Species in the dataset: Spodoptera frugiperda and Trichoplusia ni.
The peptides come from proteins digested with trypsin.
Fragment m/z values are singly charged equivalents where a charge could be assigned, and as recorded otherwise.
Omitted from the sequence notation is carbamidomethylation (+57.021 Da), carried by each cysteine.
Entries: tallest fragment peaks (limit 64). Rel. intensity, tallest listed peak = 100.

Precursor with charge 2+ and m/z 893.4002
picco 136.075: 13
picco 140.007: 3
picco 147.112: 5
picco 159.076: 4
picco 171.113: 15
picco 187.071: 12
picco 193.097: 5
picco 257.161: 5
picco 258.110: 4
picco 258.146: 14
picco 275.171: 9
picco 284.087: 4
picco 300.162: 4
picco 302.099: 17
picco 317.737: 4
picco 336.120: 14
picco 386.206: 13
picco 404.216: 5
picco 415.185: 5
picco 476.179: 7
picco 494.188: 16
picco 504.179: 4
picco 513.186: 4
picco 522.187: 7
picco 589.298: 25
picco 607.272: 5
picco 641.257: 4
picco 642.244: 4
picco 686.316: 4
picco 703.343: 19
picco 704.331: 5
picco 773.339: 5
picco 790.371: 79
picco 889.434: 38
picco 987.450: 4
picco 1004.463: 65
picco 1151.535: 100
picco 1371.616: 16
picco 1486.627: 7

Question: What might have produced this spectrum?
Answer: IGEDGYFDVSNGQEQK - 99%

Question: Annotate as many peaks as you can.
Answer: 147.11 = y1, 275.17 = y2, 404.22 = y3, 589.30 = y5, 703.34 = y6, 790.37 = y7, 889.43 = y8, 1004.46 = y9, 1151.54 = y10, 1371.62 = y12, 686.32 = y12^2+, 1486.63 = y13, 171.11 = b2, 415.19 = b4, 257.16 = y2-H2O, 258.15 = y2-NH3, 386.21 = y3-H2O, 773.34 = y7-NH3, 987.45 = y9-NH3, 159.08 = internal-GE-CO, 187.07 = internal-GE, 258.11 = internal-QE, 284.09 = internal-GED-H2O, 302.10 = internal-GED, 336.12 = internal-DGY, 136.08 = immonium Y

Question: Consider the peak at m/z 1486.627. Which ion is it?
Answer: m/z 1486.627 is y13: the last 13 residues (DGYFDVSNGQEQK), charge 1+.